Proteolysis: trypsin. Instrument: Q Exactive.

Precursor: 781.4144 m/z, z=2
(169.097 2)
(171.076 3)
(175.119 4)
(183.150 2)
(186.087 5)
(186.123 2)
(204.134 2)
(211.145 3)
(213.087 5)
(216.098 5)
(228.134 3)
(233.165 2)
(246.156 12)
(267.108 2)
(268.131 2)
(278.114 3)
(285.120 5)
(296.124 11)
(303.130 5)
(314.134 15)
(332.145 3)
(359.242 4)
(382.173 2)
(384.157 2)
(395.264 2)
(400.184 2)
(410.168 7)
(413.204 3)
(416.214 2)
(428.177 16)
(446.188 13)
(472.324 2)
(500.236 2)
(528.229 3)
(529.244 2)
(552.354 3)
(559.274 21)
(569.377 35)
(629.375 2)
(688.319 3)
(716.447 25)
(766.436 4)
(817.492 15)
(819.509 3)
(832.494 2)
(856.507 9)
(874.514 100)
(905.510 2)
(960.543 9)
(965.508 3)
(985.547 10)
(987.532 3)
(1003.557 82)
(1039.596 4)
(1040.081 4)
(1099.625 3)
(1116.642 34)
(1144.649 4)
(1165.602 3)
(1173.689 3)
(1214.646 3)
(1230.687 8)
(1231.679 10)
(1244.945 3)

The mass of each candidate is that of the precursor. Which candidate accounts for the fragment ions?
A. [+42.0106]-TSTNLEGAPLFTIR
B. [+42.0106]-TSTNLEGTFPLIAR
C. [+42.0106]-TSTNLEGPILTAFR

B, peptide [+42.0106]-TSTNLEGTFPLIAR.

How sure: very high
What each peak is: y8 at 874.514 | y9 at 1003.557 | y5 at 569.377 | y10 at 1116.642 | y6 at 716.447 | b5 at 559.274 | b4-H2O at 428.177 | b3-H2O at 314.134 | y7 at 817.492 | b4 at 446.188 | y2 at 246.156 | y9-H2O at 985.547 | y8-H2O at 856.507 | y11 at 1230.687 | b2-H2O at 213.087 | internal-STN at 303.130 | internal-STN-H2O at 285.120 | internal-TN at 216.098 | y1 at 175.119 | y3 at 359.242 | b3 at 332.145 | b6 at 688.319 | y5-NH3 at 552.354 | internal-PL at 211.145 | internal-NL at 228.134 | internal-STNL at 416.214 | internal-PL-CO at 183.150 | internal-PLIA at 395.264 | y4 at 472.324